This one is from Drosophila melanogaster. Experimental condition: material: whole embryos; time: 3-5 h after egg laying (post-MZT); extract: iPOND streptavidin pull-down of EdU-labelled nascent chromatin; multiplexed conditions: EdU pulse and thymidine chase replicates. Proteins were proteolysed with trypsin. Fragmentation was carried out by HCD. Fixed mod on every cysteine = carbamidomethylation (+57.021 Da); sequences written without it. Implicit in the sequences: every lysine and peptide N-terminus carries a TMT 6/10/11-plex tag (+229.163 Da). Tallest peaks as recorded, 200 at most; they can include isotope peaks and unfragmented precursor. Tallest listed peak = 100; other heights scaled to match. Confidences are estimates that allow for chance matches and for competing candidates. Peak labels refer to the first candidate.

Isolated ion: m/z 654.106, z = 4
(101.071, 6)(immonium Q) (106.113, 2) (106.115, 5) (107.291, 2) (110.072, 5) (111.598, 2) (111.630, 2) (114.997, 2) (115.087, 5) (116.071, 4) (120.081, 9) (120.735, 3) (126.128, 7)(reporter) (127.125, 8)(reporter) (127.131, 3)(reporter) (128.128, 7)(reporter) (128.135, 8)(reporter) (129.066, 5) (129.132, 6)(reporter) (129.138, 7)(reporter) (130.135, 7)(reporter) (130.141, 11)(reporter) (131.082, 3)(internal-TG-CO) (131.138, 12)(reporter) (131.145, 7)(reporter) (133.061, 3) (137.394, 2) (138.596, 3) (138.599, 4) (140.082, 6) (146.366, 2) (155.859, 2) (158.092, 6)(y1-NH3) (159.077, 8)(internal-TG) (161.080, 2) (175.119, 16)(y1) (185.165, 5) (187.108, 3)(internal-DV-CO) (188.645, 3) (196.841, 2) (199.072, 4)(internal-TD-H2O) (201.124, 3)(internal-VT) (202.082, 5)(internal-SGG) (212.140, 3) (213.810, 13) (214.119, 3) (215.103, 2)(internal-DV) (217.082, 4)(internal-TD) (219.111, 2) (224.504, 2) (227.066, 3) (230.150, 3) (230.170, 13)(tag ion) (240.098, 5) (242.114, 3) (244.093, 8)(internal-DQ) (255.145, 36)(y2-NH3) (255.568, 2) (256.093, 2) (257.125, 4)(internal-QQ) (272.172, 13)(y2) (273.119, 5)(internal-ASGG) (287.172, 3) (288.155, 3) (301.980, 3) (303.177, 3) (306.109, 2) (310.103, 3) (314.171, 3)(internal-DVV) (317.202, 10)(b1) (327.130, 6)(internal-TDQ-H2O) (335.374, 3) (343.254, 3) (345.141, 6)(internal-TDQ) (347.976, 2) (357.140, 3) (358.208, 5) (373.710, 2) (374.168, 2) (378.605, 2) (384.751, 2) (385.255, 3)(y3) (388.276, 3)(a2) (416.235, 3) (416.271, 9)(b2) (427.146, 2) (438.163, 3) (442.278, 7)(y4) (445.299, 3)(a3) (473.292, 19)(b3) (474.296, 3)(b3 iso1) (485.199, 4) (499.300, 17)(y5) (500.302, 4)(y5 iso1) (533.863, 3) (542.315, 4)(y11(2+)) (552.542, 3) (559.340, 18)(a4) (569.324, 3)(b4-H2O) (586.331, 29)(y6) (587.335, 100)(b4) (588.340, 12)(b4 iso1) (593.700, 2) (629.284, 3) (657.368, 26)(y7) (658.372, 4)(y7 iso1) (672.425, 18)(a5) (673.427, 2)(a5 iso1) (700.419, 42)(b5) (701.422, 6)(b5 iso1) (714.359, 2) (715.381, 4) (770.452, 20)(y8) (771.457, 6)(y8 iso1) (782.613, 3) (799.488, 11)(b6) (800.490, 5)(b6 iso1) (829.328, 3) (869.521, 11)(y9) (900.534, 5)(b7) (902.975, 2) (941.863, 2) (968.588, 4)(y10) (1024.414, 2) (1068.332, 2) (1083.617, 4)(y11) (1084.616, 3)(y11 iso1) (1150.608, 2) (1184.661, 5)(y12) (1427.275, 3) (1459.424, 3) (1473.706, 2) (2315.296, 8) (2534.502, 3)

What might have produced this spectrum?
SVGNIVTGTDQQTDVVIASGGLPR (99%)

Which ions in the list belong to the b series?
b1, b2, b3, b4, b5, b6 and b7.

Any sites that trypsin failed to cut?
Zero.

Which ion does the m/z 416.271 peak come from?
m/z 416.271 is identified as b2, representing the first 2 residues (SV), charge 1+.